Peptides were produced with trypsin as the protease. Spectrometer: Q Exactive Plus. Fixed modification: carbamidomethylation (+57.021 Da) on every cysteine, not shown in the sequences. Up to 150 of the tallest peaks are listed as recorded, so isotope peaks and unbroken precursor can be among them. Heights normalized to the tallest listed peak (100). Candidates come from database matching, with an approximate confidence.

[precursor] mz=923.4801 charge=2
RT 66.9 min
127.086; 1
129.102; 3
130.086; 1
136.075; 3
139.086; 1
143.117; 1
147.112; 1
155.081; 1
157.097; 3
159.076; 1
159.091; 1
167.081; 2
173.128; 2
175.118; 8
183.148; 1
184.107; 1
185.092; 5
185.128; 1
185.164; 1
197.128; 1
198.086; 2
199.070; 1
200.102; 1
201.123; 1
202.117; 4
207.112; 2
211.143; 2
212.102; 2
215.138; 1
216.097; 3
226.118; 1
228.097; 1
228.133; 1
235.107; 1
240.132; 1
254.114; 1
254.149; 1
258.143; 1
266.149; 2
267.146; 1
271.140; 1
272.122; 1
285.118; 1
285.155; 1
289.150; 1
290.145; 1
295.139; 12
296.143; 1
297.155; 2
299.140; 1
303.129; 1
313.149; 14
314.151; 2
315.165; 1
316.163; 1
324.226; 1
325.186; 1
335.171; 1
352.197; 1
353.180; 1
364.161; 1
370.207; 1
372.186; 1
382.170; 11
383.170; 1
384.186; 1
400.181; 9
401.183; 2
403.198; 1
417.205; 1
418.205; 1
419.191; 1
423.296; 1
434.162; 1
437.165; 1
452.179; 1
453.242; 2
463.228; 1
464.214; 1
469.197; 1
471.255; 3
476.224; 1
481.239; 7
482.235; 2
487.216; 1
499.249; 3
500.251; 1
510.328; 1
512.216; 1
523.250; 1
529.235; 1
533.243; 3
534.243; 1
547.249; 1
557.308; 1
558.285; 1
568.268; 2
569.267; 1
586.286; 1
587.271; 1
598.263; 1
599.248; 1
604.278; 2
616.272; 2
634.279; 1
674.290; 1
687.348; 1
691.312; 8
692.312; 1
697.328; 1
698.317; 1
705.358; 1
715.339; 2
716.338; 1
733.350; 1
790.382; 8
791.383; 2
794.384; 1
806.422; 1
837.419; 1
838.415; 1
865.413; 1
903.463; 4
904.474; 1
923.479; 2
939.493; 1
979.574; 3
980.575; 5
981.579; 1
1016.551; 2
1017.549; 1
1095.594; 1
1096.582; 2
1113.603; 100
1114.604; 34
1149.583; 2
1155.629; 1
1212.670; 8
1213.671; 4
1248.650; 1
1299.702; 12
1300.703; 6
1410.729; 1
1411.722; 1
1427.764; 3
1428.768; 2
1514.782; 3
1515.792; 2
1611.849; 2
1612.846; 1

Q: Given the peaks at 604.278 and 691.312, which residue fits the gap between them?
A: Difference 87.034, in line with serine (S) (residue mass 87.032).

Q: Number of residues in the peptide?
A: It contains 17 residues.

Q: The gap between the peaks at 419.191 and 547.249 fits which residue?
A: Here the gap is 128.058, a match for glutamine (Q) with its residue mass of 128.059.

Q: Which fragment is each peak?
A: y1 +R at 175.118, y2 +D at 290.145, y3 +W at 476.224, y4 +G at 533.243, y5 +A at 604.278, y6 +S at 691.312, y7 +V at 790.382, y8 +I at 903.463, y9 +L at 1016.551, y10 +P at 1113.603, y10²⁺ at 557.308, y11 +V at 1212.670, y12 +S at 1299.702, y13 +Q at 1427.764, y14 +S at 1514.782, y15 +P at 1611.849, y15²⁺ at 806.422, b2 +FS at 235.107, b4 +PS at 419.191, b5 +Q at 547.249, b6 +S at 634.279, b7 +V at 733.350, b11 at 1155.629, y6-NH3 at 674.290, y10-H2O at 1095.594, y10-NH3 at 1096.582, y13-NH3 at 1410.729, b5-H2O at 529.235, b6-H2O at 616.272, b7-H2O at 715.339, a2 at 207.112, a7 at 705.358, prec²⁺ at 923.479, int. SP-CO at 157.097, int. SA at 159.076, int. SP-H2O at 167.081, int. PL-CO at 183.148, int. SP at 185.092, int. VP at 197.128, int. SQ-H2O at 198.086, int. PL at 211.143, int. SQ at 216.097, int. VSA-H2O at 240.132, int. SPS-H2O at 254.114, int. VSA at 258.143, int. SPS at 272.122, int. SQS-H2O at 285.118, int. PSQ-H2O at 295.139, int. QSV-H2O at 297.155, int. SQS at 303.129, int. PSQ at 313.149, int. QSV at 315.165, int. PLI at 324.226, int. SPSQ at 400.181, int. VPLI at 423.296, int. PSQSV at 499.249, int. PLIVS at 510.328, imm. W at 159.091, int. PSQ-H2O isotope at 296.143, int. PSQ isotope at 314.151, int. SPSQ isotope at 401.183, int. PSQSV isotope at 500.251, y4 isotope at 534.243, y6 isotope at 692.312, b7-H2O isotope at 716.338, y7 isotope at 791.383, y8 isotope at 904.474, y9 isotope at 1017.549, y10 isotope at 1114.604, y11 isotope at 1213.671, y12 isotope at 1300.703, y13-NH3 isotope at 1411.722, y13 isotope at 1428.768, y14 isotope at 1515.792, y15 isotope at 1612.846

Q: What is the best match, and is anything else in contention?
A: FSPSQSVPLIVSAGWDR
ID confidence: 0.99
Also possible: n/a

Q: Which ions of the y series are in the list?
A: y1, y2, y3, y4, y5, y6, y7, y8, y9, y10, y11, y12, y13, y14 and y15.